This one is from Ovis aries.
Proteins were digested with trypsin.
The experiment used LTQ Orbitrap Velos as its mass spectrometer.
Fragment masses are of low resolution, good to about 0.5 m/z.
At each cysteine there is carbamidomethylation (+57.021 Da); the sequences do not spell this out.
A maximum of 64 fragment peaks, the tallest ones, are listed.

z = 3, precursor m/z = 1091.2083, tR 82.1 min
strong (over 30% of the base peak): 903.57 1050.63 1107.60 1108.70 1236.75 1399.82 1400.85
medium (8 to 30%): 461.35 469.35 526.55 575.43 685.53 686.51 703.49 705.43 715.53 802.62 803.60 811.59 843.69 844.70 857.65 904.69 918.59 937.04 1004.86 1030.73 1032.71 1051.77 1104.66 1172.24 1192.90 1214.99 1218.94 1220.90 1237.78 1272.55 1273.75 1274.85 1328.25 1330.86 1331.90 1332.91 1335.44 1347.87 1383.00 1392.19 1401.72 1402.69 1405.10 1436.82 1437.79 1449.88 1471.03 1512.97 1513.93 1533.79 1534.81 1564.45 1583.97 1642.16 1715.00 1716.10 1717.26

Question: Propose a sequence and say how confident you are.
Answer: LLIEMEDWKGDKVMAIYEGFTVQNEANK 99%

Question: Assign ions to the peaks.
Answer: y4 (461.35) | y5 (575.43) | y6 (703.49) | y7 (802.62) | y8 (903.57) | y9 (1050.63) | y10 (1107.60) | y11 (1236.75) | y12 (1399.82) | y13 (1512.97) | y14 (1583.97) | y15 (1715.00) | y21²⁺ (1214.99) | y22²⁺ (1272.55) | b4 (469.35) | b8 (1030.73) | b11 (1330.86) | b16²⁺ (937.04) | b25²⁺ (1471.03) | b26³⁺ (1004.86) | y6-H2O (685.53) | y9-H2O (1032.71) | y6-NH3 or y18³⁺ (686.51) | y8 M+1 (904.69) | y9 M+1 (1051.77) | y10 M+1 (1108.70) | y11 M+1 (1237.78) | b11 M+1 (1331.90) | y12 M+1 (1400.85) | y13 M+1 (1513.93) | y15 M+1 (1716.10)

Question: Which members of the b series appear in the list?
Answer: b4, b8, b11, b16, b25 and b26.

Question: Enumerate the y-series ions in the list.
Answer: y4, y5, y6, y7, y8, y9, y10, y11, y12, y13, y14, y15, y21 and y22.

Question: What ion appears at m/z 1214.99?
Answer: For m/z 1214.99, the assignment is y21²⁺: the last 21 residues (WKGDKVMAIYEGFTVQNEANK), charge 2+.